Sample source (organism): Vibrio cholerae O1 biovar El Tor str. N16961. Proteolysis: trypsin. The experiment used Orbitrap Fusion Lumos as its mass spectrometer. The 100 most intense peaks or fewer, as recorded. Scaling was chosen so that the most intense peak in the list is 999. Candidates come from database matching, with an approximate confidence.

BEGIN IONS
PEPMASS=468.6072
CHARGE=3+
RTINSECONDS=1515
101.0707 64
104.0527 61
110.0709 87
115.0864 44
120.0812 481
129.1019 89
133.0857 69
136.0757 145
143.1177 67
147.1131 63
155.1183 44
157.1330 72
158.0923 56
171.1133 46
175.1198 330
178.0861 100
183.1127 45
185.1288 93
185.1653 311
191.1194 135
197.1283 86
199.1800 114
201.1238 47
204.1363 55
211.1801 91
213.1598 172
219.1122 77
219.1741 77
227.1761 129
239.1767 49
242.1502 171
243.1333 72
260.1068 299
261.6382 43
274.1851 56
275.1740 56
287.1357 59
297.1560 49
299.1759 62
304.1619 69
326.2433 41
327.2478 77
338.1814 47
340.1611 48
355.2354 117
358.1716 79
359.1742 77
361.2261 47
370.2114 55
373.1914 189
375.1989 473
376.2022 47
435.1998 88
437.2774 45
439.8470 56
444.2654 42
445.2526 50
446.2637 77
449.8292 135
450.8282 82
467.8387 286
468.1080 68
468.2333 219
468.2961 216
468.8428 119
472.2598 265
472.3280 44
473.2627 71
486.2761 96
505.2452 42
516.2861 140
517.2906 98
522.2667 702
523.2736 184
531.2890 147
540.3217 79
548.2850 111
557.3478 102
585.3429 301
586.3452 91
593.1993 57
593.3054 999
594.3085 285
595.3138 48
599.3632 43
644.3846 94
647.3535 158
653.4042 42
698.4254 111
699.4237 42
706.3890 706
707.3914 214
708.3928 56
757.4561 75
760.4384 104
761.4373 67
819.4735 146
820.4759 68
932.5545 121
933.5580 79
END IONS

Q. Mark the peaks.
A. 101.0707: Imm-Q, 104.0527: Imm-M, 120.0812: Imm-F, 157.1330: int(LA-CO), 158.0923: y1-NH3, 175.1198: y1, 185.1288: int(LA), 185.1653: a2, 191.1194: int(AF-CO), 199.1800: int(LL-CO), 213.1598: b2, 219.1122: int(AF), 227.1761: int(LL), 242.1502: int(QL), 260.1068: int(MQ), 261.6382: y4^2, 287.1357: y2-NH3, 297.1560: y5^2, 304.1619: y2, 355.2354: int(QLL), 358.1716: y3-NH3, 359.1742: int(VMQ), 373.1914: int(MQL), 375.1989: y3, 376.2022: y3 13C, 444.2654: a4, 472.2598: b4, 473.2627: b4 13C, 486.2761: int(MQLL), 505.2452: y4-NH3, 522.2667: y4, 523.2736: y4 13C, 557.3478: a5, 585.3429: b5, 586.3452: b5 13C, 593.3054: y5, 594.3085: y5 13C, 595.3138: y5 13C2, 698.4254: b6, 699.4237: b6 13C, 706.3890: y6, 707.3914: y6 13C, 708.3928: y6 13C2, 819.4735: y7, 820.4759: y7 13C, 932.5545: y8, 933.5580: y8 13C

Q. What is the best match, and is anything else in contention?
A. LVMQLLLAFAER
P(correct): 99%
Alternatives: none found